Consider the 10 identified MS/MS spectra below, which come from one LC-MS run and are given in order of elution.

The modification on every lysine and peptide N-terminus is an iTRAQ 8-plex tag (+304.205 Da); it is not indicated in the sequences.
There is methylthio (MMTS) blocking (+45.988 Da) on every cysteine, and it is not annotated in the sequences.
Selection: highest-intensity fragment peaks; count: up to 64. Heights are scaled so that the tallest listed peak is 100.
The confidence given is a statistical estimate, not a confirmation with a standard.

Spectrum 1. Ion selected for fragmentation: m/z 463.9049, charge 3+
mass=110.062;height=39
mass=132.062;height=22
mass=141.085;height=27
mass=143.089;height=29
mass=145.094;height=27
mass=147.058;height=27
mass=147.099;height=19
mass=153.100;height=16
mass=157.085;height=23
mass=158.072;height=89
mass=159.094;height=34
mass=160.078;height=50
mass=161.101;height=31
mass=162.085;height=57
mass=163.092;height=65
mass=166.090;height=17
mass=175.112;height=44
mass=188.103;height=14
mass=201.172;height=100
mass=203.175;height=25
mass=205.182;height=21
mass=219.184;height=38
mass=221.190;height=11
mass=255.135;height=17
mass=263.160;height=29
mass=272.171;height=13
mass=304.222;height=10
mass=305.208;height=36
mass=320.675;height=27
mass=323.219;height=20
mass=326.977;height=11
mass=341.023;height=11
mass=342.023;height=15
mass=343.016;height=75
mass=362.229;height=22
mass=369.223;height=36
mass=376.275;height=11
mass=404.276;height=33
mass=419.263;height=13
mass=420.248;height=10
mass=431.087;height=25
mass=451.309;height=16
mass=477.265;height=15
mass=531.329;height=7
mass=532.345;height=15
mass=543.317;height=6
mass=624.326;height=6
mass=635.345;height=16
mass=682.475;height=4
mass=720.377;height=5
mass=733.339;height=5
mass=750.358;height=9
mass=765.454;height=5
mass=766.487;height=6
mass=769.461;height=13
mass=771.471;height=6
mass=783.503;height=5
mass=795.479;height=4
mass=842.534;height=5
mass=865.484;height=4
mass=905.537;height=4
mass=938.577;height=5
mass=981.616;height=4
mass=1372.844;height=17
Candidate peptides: {"NTDDDRPPR": "good"}
Modifications: only the fixed ones
Ion assignments: [(369.22, "y3+"), (320.68, "y5++"), (272.17, "y2+"), (419.26, "b1+"), (750.36, "b4+"), (733.34, "b4-NH3+")]

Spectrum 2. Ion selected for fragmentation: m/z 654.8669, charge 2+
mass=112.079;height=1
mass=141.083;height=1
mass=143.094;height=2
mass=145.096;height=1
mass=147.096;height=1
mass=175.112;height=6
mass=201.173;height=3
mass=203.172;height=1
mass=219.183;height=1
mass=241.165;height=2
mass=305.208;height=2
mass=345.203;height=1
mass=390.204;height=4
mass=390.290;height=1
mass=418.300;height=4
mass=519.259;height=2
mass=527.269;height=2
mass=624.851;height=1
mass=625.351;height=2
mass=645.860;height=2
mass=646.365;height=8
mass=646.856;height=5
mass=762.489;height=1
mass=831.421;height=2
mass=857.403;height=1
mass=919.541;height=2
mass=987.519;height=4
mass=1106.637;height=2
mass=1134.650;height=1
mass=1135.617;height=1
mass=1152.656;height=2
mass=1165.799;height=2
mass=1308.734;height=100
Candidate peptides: {"ISREESQR": "good"}
Modifications: only the fixed ones
Ion assignments: [(390.20, "y3+"), (418.30, "b1+"), (645.86, "parent-H2O++"), (519.26, "y4+")]

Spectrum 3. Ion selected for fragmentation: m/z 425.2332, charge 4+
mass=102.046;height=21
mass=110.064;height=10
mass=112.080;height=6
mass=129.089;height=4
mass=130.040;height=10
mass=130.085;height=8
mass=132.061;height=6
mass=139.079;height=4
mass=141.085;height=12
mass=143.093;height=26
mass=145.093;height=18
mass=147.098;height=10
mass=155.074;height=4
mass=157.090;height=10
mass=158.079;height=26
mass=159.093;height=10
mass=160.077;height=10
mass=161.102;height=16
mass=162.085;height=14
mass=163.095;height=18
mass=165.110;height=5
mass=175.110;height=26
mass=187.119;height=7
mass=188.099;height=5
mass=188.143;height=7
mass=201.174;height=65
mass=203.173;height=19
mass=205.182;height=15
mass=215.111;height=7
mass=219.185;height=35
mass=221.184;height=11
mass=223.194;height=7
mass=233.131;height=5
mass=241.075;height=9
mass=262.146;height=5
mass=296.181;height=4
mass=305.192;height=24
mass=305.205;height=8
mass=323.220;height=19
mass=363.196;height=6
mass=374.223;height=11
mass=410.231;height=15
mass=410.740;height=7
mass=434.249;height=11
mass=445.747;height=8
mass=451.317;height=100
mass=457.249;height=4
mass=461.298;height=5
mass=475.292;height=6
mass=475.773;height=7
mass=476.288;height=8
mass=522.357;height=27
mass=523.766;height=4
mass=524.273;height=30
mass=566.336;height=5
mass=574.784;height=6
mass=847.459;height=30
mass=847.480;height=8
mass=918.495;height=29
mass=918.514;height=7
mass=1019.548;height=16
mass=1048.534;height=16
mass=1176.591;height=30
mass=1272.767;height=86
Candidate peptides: {"ERQEAEEAK": "good"}
Modifications: only the fixed ones
Ion assignments: [(451.32, "y1+"), (1176.59, "b7+"), (847.46, "b4+"), (524.27, "b6++"), (918.50, "b5+"), (522.36, "y2+")]

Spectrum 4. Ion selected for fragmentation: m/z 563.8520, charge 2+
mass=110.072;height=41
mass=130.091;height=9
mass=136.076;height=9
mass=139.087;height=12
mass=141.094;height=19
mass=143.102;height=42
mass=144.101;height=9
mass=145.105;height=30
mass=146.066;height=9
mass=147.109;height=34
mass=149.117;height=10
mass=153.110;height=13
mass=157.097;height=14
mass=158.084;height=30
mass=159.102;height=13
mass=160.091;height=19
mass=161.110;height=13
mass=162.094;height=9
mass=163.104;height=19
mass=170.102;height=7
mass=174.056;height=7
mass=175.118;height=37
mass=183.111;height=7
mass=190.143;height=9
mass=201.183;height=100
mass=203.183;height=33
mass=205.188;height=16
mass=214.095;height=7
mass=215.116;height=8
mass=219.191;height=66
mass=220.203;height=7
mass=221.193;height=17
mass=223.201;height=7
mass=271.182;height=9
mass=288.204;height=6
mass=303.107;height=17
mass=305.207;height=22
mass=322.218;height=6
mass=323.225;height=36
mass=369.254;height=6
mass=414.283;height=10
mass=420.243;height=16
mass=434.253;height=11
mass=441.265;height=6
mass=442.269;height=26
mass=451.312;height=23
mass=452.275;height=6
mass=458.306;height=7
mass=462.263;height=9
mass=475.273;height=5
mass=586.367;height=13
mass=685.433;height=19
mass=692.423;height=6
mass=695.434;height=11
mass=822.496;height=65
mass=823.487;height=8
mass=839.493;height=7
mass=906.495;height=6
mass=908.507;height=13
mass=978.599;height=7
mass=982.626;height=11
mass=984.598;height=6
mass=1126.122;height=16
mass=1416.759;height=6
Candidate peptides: {"HVQGILR": "firm"}
Modifications: only the fixed ones
Ion assignments: [(110.07, "immonium H"), (175.12, "y1+"), (442.27, "b1+"), (685.43, "y6+"), (586.37, "y5+"), (839.49, "b5+"), (458.31, "y4+"), (288.20, "y2+")]

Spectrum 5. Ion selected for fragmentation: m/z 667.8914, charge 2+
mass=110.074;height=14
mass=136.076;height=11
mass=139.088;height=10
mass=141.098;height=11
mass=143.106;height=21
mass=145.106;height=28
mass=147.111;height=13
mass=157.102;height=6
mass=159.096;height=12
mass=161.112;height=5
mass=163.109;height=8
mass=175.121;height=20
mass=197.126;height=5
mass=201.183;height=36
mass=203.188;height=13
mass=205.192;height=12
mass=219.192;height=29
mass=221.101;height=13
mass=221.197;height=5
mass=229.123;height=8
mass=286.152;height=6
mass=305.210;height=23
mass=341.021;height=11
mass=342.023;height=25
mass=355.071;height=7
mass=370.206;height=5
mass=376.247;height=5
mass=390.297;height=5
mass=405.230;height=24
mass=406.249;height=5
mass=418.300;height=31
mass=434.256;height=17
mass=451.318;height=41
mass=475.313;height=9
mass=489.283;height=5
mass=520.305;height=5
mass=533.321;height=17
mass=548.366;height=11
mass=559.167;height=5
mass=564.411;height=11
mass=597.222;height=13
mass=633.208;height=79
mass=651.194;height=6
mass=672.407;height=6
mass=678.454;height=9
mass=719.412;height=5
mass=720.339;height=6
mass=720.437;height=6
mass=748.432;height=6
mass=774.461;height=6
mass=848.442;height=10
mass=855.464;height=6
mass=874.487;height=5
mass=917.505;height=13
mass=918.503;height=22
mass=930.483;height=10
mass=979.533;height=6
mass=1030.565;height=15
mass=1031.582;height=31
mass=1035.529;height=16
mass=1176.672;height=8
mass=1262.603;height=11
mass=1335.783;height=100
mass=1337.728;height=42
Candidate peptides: {"IGLINDMVR": "good"}
Modifications: only the fixed ones
Ion assignments: [(418.30, "b1+"), (405.23, "y3+"), (175.12, "y1+"), (917.51, "y8+"), (475.31, "b2+"), (390.30, "a1+")]

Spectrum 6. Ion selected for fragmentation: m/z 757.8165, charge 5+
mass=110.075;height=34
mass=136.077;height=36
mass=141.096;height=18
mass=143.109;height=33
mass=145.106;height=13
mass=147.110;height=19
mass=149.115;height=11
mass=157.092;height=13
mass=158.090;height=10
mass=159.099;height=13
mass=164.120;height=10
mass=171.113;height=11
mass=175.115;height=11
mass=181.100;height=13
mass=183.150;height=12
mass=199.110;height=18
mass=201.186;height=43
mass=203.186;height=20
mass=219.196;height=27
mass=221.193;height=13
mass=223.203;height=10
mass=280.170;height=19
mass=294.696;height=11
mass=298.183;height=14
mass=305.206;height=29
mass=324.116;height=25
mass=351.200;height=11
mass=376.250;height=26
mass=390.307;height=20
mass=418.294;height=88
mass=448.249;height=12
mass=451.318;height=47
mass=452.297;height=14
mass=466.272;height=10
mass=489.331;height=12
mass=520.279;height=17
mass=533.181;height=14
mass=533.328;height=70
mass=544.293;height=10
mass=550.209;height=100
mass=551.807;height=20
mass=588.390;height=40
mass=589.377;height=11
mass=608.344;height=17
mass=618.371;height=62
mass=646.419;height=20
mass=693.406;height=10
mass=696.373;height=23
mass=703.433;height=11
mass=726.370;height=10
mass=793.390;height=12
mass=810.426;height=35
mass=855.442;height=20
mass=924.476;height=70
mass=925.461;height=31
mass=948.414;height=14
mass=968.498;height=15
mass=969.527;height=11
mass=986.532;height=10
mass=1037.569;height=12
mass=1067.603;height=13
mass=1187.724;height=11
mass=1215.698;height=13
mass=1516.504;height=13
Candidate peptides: {"LDYNNIPTVVFSHPPIGTVGLTEDEAIHK": "good"}
Modifications: only the fixed ones
Ion assignments: [(418.29, "b1+"), (924.48, "b5+"), (533.33, "b2+"), (451.32, "y1+"), (136.08, "immonium Y"), (810.43, "b4+"), (390.31, "a1+"), (793.39, "b4-NH3+"), (1037.57, "b6+"), (294.70, "y2++")]

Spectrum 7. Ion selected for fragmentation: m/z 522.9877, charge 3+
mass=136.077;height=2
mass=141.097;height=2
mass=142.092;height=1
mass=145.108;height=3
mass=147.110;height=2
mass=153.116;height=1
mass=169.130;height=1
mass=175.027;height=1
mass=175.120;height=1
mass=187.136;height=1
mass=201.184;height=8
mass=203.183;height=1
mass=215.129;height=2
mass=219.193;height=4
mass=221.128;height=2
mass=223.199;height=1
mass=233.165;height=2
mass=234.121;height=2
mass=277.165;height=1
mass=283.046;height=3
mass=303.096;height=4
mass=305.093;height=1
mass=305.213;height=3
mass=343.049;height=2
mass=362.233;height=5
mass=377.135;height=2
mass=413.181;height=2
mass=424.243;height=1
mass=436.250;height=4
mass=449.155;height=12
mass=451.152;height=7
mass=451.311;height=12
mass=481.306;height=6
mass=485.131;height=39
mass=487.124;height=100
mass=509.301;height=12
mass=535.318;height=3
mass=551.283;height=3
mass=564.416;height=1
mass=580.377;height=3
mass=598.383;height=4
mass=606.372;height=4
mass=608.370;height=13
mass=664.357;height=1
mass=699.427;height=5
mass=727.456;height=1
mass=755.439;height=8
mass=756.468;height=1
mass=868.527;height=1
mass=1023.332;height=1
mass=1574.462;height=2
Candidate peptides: {"GFVFITFK": "firm"}
Modifications: only the fixed ones
Ion assignments: [(608.37, "b3+"), (509.30, "b2+"), (451.31, "y1+"), (755.44, "b4+"), (481.31, "a2+"), (699.43, "y3+"), (362.23, "b1+"), (598.38, "y2+"), (580.38, "a3+"), (305.21, "tag ion"), (868.53, "b5+")]

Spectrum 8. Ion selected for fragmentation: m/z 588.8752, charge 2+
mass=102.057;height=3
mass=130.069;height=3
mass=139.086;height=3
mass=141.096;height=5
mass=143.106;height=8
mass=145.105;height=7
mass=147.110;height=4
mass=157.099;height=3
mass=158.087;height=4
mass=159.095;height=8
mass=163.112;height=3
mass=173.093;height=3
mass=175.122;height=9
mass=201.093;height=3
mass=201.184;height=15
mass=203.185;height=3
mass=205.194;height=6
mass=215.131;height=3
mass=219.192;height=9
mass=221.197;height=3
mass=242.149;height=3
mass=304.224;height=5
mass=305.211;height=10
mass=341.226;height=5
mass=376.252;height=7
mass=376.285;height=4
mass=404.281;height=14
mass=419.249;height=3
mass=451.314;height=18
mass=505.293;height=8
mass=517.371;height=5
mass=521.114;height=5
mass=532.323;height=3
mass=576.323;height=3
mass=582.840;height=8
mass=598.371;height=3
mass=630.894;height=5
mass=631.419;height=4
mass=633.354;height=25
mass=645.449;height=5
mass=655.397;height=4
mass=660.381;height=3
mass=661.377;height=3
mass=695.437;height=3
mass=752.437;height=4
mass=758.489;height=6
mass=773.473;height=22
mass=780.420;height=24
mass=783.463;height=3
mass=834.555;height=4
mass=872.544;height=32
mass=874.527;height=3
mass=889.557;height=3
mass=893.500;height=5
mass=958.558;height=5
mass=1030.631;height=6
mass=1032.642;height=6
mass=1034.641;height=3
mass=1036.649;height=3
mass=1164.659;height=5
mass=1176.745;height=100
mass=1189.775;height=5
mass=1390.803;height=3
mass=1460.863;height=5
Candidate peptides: {"VLQLMLR": "good"}
Modifications: only the fixed ones
Ion assignments: [(1176.75, "parent+"), (872.54, "b5-NH3+"), (773.47, "y6+"), (404.28, "b1+"), (175.12, "y1+"), (517.37, "b2+"), (376.29, "a1+"), (419.25, "y3+"), (660.38, "y5+"), (889.56, "b5+"), (532.32, "y4+")]

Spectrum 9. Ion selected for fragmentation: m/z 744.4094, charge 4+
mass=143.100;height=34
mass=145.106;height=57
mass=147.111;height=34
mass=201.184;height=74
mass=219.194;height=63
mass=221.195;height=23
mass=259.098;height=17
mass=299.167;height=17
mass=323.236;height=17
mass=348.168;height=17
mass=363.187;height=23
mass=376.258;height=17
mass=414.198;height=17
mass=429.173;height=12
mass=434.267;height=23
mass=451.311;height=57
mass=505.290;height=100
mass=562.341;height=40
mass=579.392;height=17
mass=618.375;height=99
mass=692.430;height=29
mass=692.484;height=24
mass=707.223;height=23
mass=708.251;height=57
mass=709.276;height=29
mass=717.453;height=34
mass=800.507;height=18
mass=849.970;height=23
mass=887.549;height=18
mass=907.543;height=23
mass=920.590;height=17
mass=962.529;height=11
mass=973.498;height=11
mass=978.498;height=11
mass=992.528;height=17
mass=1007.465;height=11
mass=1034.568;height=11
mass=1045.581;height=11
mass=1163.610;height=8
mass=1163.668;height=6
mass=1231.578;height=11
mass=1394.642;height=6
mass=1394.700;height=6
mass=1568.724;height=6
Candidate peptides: {"EAIVTSEELGQDLEHVEVLQK": "good"}
Modifications: only the fixed ones
Ion assignments: [(505.29, "b2+"), (618.38, "b3+"), (451.31, "y1+"), (562.34, "y2-NH3+"), (717.45, "b4+"), (849.97, "y12++"), (414.20, "LGQD internal"), (962.53, "y14-NH3++"), (978.50, "b15++"), (1034.57, "b7+"), (1163.61, "b8+")]

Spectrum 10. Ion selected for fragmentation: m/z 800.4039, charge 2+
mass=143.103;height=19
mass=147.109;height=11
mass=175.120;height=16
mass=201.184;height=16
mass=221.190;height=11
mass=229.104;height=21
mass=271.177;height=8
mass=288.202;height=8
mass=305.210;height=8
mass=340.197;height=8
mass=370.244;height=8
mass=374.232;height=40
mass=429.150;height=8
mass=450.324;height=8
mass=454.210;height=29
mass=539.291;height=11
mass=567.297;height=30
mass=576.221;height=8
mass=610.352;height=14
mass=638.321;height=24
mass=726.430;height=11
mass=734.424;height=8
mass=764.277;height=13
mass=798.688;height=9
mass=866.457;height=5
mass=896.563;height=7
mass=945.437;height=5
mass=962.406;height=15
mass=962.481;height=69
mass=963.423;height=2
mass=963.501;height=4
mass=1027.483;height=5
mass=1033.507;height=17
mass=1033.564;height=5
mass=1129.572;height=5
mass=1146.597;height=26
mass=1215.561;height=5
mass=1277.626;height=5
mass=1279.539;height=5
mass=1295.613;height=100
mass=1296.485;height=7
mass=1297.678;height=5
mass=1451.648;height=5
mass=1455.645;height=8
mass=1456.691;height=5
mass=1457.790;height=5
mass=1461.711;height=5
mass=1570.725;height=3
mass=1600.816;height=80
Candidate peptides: {"CLAPMMSEVIR": "firm"}
Modifications: only the fixed ones
Ion assignments: [(962.48, "y8+"), (567.30, "b2+"), (454.21, "b1+"), (1146.60, "y10+"), (638.32, "b3+"), (1033.51, "y9+"), (175.12, "y1+"), (539.29, "a2+"), (271.18, "y2-NH3+"), (288.20, "y2+"), (305.21, "tag ion"), (370.24, "y3-NH3+"), (945.44, "y8-NH3+"), (1129.57, "y10-NH3+")]

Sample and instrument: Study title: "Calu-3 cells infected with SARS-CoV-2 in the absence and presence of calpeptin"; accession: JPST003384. Sample source (organism): Homo sapiens. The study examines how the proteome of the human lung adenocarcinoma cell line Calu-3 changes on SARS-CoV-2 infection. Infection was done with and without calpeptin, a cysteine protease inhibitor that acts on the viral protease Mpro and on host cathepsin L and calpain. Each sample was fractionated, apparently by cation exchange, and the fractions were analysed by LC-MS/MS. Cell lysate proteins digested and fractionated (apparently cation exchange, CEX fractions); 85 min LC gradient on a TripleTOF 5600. Protease: trypsin. MS used: TripleTOF 5600.